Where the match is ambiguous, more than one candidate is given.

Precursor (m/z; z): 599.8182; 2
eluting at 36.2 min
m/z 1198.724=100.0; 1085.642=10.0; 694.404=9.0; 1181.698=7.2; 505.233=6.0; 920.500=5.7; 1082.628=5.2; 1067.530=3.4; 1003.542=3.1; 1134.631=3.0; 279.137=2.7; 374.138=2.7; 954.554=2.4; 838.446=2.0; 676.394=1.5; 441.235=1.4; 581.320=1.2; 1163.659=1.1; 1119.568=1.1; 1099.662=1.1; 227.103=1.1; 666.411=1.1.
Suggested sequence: APKHFLPEM[Oxidation]L, 90%
PTMs: oxidation on M9
Chemical formula: C56H87N13O14S
Monoisotopic mass: 1197.6216 Da
Explained intensity: 22%
Bond coverage: 4 of 9
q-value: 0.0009
Organism: Homo sapiens
Residues the ladder does not order: A1-F5, P7-E8
Annotation:
- 279.137: y2
- 505.233: y4
- 581.320: b5
- 694.404: b6
- 920.500: b8
- 1067.530: b9
- 441.235: y4-CH4SO
- 838.446: y7-CH4SO
- 676.394: b6-H2O
- 1003.542: b9-CH4SO
- 666.411: a6

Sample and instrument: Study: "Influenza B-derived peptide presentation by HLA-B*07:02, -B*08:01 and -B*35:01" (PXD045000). Source organism: Homo sapiens. Sample conditions: strain: C1R.B*07:02; material: B-lymphoblastoid cells; genotype: transfected with HLA-B*07:02; treatment: uninfected; extract: HLA class I peptides immunopurified with W6/32 antibody; fraction: pool 6. No protease step here; the peptides were measured undigested. Note that the instrument was Q Exactive.